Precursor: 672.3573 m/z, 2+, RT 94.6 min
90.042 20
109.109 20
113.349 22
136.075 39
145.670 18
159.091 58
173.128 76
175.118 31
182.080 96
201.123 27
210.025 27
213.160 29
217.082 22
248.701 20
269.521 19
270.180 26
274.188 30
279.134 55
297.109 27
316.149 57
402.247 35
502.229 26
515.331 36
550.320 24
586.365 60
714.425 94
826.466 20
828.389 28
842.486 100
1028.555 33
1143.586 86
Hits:
1) SLDWQQALQVR [confident]
Modified residues: none | Chemical formula: C59H94N18O18 | Theoretical neutral mass: 1342.6993 Da | Precursor mass error: +0.5 ppm | Bonds covered: 9 of 10 | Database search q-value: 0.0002 | From protein: Guanine nucleotide-binding protein subunit beta-like protein 1 (GNB1L, Q9BYB4) | Residues: 236-246 | Organism: Homo sapiens | Neutral mass: 1342.700 Da | Specificity: one end was not made by the enzyme
What each peak is:
90.042 20 none
109.109 20 none
113.349 22 none
136.075 39 none
145.670 18 none
159.091 58 imm W
173.128 76 a2
175.118 31 y1
182.080 96 none
201.123 27 b2
210.025 27 none
213.160 29 none
217.082 22 none
248.701 20 none
269.521 19 none
270.180 26 none
274.188 30 y2
279.134 55 none
297.109 27 none
316.149 57 b3
402.247 35 y3
502.229 26 b4
515.331 36 y4
550.320 24 none
586.365 60 y5
714.425 94 y6
826.466 20 none
828.389 28 none
842.486 100 y7
1028.555 33 y8
1143.586 86 y9

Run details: Sample source (organism): Homo sapiens. Experimental condition: strain: HEK293T; material: cells; genotype: overexpression of FLAG-tagged LARS; extract: anti-FLAG affinity purification, in-gel digest of LARS band. Digestion was done with trypsin. The spectra were recorded on Orbitrap Eclipse.